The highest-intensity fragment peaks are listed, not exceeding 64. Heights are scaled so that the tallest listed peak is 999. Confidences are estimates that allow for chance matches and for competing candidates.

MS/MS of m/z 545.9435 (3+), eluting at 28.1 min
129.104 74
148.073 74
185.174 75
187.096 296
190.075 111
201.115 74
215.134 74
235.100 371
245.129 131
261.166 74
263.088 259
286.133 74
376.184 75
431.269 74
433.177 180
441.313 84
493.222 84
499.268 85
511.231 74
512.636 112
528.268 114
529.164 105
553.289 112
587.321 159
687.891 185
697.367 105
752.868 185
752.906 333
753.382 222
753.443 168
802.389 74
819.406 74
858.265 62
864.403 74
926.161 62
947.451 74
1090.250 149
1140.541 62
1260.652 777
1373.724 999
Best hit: MMISLLQANRDESK
Match confidence: 90%
Close rivals: nothing close
Error: -2.0 ppm | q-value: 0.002
Fragment matches: 819.41 is y7, 947.45 is y8 +Q, 587.32 is y10++ +LL, 1260.65 is y11 +S, 1373.72 is y12 +I, 752.91 is y13++ +M, 263.09 is b2 +MM, 129.10 is y1-H2O

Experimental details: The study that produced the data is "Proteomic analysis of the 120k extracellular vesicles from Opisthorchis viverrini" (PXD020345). The sample originates from Opisthorchis viverrini. Sample details: material: 120k extracellular vesicles from adult worm excretory/secretory products; medium: RPMI 1640 with 1% glucose; extract: surface peptides (trypsin shaving). Proteins were subjected to digestion with trypsin. Measurements were performed with TripleTOF 6600 as the instrument.